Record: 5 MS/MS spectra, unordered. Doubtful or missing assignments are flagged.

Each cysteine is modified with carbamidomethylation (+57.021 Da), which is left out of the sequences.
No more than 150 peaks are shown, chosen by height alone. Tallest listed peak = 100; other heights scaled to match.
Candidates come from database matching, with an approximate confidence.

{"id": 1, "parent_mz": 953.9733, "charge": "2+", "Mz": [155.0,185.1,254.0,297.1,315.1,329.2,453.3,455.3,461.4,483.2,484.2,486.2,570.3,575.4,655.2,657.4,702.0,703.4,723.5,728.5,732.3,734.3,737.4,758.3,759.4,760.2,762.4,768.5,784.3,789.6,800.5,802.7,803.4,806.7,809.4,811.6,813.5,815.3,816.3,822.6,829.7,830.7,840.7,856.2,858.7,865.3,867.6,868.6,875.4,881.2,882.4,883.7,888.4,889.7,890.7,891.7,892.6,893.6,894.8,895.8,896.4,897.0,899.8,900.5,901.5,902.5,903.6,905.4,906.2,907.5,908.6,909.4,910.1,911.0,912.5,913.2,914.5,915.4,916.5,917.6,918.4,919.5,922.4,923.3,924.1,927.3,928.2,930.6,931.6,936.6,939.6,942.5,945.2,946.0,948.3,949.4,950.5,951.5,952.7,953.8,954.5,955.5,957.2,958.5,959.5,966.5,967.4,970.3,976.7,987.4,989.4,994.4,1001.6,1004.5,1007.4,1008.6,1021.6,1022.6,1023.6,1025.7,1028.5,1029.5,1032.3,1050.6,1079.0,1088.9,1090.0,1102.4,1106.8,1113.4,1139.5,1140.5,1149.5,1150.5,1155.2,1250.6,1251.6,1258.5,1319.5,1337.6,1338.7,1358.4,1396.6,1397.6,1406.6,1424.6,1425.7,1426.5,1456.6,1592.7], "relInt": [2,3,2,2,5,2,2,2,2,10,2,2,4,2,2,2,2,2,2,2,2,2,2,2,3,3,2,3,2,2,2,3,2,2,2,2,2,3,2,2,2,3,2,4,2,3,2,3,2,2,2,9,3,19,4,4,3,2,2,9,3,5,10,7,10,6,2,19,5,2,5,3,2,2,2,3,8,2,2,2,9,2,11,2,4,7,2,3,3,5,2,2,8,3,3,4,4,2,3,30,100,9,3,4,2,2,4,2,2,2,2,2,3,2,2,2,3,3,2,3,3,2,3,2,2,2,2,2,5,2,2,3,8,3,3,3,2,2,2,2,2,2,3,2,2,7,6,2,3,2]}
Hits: unknown
Neutral mass: 1905.932 Da

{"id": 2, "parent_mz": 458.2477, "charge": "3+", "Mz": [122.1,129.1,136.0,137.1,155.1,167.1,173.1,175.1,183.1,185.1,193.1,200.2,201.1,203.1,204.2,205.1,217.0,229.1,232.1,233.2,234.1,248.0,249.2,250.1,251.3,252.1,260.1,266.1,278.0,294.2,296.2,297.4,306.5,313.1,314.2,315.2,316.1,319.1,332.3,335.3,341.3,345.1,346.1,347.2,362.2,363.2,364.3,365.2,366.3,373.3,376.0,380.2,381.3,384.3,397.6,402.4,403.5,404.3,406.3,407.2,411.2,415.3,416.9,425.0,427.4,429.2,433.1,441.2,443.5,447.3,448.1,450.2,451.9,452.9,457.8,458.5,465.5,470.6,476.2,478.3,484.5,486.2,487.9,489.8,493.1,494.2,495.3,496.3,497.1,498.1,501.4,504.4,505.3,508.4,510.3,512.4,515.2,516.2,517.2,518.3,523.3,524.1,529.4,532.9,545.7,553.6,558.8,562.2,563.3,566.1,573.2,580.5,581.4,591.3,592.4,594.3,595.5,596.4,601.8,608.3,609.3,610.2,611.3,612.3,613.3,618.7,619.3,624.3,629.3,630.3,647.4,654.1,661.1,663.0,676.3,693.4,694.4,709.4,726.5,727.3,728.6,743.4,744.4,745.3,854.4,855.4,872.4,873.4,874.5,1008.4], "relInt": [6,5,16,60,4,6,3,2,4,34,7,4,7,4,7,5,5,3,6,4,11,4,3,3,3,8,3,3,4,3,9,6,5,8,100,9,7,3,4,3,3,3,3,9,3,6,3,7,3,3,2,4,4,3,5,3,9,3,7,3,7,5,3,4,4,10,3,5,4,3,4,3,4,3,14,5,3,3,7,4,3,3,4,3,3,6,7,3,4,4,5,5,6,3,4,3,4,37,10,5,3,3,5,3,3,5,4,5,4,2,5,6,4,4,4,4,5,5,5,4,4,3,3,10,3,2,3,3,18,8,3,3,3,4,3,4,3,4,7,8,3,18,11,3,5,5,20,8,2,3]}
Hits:
1. K[Label:13C(6)15N(2)]LDK[Label:13C(6)15N(2)]ENLSDER[Label:13C(6)15N(4)] - secure, 99%
Share of listed intensity explained: 32%
Neutral mass: 1371.721 Da
Peak identities:
mz,ion
185.1,y1
250.1,b2
296.2,y2-H2O
314.2,y2
347.2,b3-H2O
365.2,b3
429.2,y3
501.4,b4
516.2,y4
517.2,y4 iso1
612.3,b5-H2O or y5-NH3
629.3,y5
727.3,b6-NH3
743.4,y6
872.4,y7
873.4,y7 iso1

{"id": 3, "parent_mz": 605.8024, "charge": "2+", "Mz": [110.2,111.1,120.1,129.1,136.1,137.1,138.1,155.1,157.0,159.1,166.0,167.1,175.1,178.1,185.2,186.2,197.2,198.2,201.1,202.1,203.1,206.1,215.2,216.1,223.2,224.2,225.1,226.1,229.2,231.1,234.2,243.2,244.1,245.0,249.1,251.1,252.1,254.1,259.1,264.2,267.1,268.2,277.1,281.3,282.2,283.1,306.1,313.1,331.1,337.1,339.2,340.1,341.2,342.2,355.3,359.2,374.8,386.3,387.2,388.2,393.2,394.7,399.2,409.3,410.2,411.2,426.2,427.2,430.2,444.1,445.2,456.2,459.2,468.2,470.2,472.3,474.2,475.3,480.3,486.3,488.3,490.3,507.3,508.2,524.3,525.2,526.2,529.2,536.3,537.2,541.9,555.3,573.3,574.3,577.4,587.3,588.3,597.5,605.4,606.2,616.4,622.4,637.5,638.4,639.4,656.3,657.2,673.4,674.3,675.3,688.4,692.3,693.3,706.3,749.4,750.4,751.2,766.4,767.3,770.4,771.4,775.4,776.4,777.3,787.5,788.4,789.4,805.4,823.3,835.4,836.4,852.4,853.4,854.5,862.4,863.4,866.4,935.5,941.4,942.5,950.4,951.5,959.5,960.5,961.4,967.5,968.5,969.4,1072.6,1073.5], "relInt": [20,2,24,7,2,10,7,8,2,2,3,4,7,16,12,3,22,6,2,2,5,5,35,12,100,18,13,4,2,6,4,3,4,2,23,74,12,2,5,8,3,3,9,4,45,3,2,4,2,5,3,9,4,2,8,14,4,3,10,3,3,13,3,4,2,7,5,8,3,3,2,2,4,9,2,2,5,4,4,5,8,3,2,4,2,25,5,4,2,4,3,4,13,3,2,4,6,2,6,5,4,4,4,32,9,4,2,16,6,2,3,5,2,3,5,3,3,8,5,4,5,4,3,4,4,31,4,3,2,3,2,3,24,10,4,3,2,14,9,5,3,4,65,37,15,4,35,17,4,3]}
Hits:
1. ELDSQLNEPR[Label:13C(6)15N(4)] - secure, 99%
Share of listed intensity explained: 25%
Neutral mass: 1209.590 Da
Peak identities:
mz,ion
185.2,y1
215.2,a2
243.2,b2
264.2,y2-H2O
282.2,y2
340.1,b3-H2O
393.2,y3-H2O
411.2,y3
507.3,y4-H2O
508.2,y4-NH3
525.2,y4
526.2,y4 iso1
555.3,b5-H2O
573.3,b5
574.3,b5 iso1
638.4,y5
639.4,y5 iso1
749.4,y6-NH3
750.4,y6-NH3 iso1
766.4,y6
767.3,y6 iso1
853.4,y7
854.5,y7 iso1
950.4,y8-H2O
968.5,y8
969.4,y8 iso1

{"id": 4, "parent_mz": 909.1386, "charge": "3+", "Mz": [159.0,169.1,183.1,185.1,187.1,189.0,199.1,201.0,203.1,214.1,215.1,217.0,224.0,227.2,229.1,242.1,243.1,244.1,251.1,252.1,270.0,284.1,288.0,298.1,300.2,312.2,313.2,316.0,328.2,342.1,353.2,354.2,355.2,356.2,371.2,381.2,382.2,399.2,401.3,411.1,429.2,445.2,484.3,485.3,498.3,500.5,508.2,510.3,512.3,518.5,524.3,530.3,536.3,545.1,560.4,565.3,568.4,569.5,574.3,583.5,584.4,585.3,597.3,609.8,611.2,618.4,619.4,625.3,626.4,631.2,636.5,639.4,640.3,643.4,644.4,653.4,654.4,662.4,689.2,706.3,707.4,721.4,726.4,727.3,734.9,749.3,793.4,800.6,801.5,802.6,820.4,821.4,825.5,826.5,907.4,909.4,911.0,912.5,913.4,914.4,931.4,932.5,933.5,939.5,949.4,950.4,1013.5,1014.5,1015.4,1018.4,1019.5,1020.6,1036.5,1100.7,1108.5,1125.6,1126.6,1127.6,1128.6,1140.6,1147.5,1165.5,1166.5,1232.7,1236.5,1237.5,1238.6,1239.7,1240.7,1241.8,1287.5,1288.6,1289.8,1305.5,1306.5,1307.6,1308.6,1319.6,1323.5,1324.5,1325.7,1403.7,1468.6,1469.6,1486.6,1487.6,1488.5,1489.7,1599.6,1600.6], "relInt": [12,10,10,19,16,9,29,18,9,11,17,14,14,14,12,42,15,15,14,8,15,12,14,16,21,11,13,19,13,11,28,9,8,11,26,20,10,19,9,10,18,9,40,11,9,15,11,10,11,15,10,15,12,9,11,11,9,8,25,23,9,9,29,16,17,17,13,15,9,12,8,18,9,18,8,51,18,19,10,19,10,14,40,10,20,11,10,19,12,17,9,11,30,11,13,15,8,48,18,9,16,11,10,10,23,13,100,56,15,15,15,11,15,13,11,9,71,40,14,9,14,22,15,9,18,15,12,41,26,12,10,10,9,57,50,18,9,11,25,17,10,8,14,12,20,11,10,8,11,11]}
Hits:
1. EAVVHGLNESEASYLITSVELLESK[Label:13C(6)15N(2)] - secure, 99%
Share of listed intensity explained: 47%
Neutral mass: 2724.394 Da
Peak identities:
mz,ion
183.1,b2-H2O
201.0,b2
242.1,y2
300.2,b3
353.2,y3-H2O
371.2,y3
381.2,b4-H2O
399.2,b4
484.3,y4
485.3,y4 iso1
536.3,b5
583.5,b11++
597.3,y5
653.4,b13-H2O++
662.4,b13++
706.3,b7
707.4,b7 iso1
726.4,y6
727.3,y6 iso1
800.6,b15++
820.4,b8
825.5,y7
826.5,y7 iso1
912.5,y8
913.4,y8 iso1
931.4,b9-H2O
932.5,b9-H2O iso1
949.4,b9
950.4,b9 iso1
1013.5,y9
1014.5,y9 iso1
1018.4,b10-H2O
1036.5,b10
1108.5,y10-H2O
1126.6,y10
1127.6,y10 iso1
1147.5,b11-H2O
1165.5,b11
1166.5,b11 iso1
1236.5,b12
1237.5,b12 iso1
1239.7,y11
1240.7,y11 iso1
1323.5,b13
1324.5,b13 iso1
1486.6,b14
1487.6,b14 iso1
1599.6,b15
1600.6,b15 iso1

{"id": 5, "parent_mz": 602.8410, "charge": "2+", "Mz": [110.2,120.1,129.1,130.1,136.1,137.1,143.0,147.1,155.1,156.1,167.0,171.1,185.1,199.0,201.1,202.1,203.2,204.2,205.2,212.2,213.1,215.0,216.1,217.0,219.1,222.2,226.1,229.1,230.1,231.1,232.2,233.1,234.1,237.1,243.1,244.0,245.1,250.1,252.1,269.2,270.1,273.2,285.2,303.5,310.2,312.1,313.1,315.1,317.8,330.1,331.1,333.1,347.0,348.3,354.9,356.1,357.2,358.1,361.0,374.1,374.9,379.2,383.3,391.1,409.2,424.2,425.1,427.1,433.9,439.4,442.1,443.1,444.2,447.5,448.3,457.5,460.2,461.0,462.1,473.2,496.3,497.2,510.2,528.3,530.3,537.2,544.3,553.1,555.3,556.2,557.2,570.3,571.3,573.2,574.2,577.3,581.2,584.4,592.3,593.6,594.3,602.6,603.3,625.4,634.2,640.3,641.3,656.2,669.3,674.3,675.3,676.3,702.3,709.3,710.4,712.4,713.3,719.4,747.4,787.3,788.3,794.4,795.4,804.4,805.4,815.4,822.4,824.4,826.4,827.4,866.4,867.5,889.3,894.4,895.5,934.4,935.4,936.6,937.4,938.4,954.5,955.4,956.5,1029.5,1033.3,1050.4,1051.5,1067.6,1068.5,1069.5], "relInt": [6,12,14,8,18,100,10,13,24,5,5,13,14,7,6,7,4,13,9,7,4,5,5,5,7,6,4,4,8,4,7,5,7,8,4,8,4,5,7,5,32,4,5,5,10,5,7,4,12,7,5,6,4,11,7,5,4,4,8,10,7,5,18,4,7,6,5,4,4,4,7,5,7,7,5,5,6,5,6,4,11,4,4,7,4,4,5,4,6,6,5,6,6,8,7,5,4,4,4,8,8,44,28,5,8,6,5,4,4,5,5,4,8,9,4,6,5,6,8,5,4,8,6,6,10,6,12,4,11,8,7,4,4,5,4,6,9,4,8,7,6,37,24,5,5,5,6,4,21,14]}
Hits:
1. K[Label:13C(6)15N(2)]IENSELLDK[Label:13C(6)15N(2)] - secure, 99%
Share of listed intensity explained: 34%
Neutral mass: 1203.667 Da
Peak identities:
mz,ion
137.1,y1-H2O
155.1,y1
222.2,a2
232.2,b2-H2O
250.1,b2
252.1,y2-H2O
270.1,y2
379.2,b3
383.3,y3
496.3,y4
497.2,y4 iso1
625.4,y5
709.3,b6
710.4,b6 iso1
712.4,y6
804.4,b7-H2O
805.4,b7-NH3
822.4,b7
826.4,y7
827.4,y7 iso1
935.4,b8
936.6,b8 iso1
937.4,y8-H2O
955.4,y8
956.5,y8 iso1
1051.5,y9-NH3
1068.5,y9
1069.5,y9 iso1

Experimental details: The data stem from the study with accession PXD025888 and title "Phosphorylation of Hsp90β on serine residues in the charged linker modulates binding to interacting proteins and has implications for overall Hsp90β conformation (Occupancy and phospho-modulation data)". The sample derives from Homo sapiens. Data were collected on Orbitrap Fusion. Fragments were measured at unit resolution, so match them within 0.5 m/z.